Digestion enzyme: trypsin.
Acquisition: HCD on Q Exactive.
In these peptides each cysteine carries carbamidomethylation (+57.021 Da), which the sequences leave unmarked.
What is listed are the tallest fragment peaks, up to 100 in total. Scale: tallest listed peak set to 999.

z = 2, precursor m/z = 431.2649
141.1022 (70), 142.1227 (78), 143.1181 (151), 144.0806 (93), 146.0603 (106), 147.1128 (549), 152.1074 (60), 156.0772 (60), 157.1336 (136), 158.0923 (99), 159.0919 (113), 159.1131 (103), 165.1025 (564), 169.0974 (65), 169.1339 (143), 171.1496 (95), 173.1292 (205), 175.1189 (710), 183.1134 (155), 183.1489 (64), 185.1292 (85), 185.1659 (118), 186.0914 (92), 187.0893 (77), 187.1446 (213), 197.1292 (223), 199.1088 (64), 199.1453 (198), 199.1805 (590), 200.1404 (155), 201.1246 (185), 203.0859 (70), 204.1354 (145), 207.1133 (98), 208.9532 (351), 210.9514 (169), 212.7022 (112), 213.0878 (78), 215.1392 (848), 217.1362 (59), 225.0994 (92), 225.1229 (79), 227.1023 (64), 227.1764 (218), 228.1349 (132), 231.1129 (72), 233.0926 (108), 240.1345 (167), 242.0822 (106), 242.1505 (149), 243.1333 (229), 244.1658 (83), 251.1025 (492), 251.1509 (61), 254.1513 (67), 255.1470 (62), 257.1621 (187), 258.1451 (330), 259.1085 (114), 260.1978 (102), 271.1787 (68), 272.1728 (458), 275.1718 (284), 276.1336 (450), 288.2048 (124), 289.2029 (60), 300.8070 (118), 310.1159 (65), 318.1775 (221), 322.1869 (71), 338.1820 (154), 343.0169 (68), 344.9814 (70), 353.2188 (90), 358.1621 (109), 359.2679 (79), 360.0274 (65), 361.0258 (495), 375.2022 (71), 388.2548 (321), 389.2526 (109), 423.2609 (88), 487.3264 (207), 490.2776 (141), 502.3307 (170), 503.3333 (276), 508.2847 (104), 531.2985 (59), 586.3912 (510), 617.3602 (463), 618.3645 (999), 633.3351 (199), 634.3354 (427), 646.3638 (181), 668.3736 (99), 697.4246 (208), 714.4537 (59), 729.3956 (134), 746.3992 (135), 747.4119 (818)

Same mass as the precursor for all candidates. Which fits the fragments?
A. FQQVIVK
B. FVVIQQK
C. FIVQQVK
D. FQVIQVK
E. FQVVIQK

Answer: E
Matched b and y ions by option: 5 for A, 3 for B, 2 for C, 7 for D and 9 for E.

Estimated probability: 99%
Fragment matches:
- y1, 147.1128
- y2, 275.1718
- y3, 388.2548
- y4, 487.3264
- y4++, 244.1658
- y5, 586.3912
- y6, 714.4537
- b2, 276.1336
- b3, 375.2022
- y2-H2O, 257.1621
- y2-NH3, 258.1451
- y6-NH3, 697.4246
- b2-NH3, 259.1085